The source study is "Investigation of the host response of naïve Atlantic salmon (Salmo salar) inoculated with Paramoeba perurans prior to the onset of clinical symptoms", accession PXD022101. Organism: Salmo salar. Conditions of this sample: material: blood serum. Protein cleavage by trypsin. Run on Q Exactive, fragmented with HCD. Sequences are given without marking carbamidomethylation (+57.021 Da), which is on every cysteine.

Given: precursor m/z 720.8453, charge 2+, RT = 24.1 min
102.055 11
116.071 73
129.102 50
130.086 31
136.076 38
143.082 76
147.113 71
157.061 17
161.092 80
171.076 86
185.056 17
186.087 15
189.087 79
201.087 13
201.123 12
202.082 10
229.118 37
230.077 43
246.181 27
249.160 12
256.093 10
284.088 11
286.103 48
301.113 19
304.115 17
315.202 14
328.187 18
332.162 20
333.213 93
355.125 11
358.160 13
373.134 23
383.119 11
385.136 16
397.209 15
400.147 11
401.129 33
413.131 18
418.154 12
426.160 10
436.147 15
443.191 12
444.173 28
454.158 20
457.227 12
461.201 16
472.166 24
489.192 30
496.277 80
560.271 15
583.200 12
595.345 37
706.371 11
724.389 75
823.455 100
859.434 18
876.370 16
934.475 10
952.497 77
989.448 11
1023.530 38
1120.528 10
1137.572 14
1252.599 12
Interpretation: STDNAEVEVYSVK (99%)
Formula: C61H97N15O25
Calculated mass: 1439.6780 Da
Precursor mass error: -1.4 ppm
Share of listed intensity explained: 74%
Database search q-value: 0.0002
Protein: Inter-alpha-trypsin inhibitor heavy chain H3 (LOC106582936, A0A1S3P3C3)
Protein's organism: Salmo salar
Measured neutral mass: 1439.676 Da
Order not shown by the fragments: S1-T2
Peak annotations: 823.455: y7, 333.213: y3, 171.076: b2-H2O, 161.092: a2, 496.277: y4, 189.087: b2, 952.497: y8, 724.389: y6, 147.113: y1, 129.102: y1-H2O, 286.103: b3-H2O, 230.077: DN internal, 1023.530: y9, 136.076: immonium Y, 595.345: y5, 229.118: EV internal, 401.129: b4-NH3, 130.086: y1-NH3, 489.192: b5, 246.181: y2, 472.166: b5-NH3, 301.113: DNA internal, 328.187: VEV internal, 304.115: b3, 461.201: a5, 186.087: NA internal, 1137.572: y10, 315.202: y3-H2O, 358.160: EVE internal, 201.087: AE internal, 1252.599: y11, 201.123: EV-CO internal, 457.227: EVEV internal, 418.154: b4, 706.371: y6-H2O, 102.055: immonium E, 400.147: b4-H2O, 202.082: DN-CO internal